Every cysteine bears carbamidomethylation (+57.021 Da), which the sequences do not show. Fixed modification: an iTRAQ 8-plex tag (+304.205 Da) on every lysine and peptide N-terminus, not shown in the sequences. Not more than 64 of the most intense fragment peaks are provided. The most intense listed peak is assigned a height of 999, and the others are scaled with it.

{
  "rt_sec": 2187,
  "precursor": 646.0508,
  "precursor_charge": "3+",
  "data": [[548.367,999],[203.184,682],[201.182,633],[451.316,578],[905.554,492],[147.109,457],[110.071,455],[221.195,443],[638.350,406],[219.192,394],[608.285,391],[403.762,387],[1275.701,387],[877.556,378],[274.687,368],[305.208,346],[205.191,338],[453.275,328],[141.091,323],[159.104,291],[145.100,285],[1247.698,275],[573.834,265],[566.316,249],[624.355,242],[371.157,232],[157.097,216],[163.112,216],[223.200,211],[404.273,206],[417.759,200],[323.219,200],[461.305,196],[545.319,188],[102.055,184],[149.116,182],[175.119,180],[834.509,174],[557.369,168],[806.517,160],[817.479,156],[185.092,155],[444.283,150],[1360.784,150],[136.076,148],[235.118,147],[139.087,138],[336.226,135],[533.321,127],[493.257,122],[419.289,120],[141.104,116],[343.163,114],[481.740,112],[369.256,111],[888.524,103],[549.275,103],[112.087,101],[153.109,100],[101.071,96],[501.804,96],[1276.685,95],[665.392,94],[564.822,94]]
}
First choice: RIPYAPSGEIPK
Posterior probability: 99%
Modified residues: only the fixed ones; Formula: C75[13C]14H146N22[15N]2O23; Theoretical neutral mass: 1935.1403 Da; Cleavages seen: 10 of 11; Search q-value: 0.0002; Observed mass: 1935.131 Da
Annotated peaks: imm. E 102.055, imm. R-NH3 112.087, imm. Y 136.076, y2^2+ 274.687, b3^2+ 336.226, PSGE internal 371.157, b4^2+ 417.759, y1 451.316, b5^2+ 453.275, b1 461.305, b6^2+ 501.804, b7^2+ 545.319, y2 548.367, b2-NH3 557.369, b8-H2O^2+ 564.822, b8^2+ 573.834, y9-H2O^2+ 624.355, b9^2+ 638.350, a4 806.517, b4-NH3 817.479, b4 834.509, a5 877.556, b5-NH3 888.524, b5 905.554, y9-H2O 1247.698, b9 1275.701

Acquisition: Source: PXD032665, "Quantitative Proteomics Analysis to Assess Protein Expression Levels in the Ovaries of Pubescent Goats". Taxonomy: Capra hircus. The sample: strain: Anhui white goat; material: ovary; itraq mix: prepubertal and pubertal ovaries. The digestion used trypsin. Mass spectrometer used: Q Exactive HF.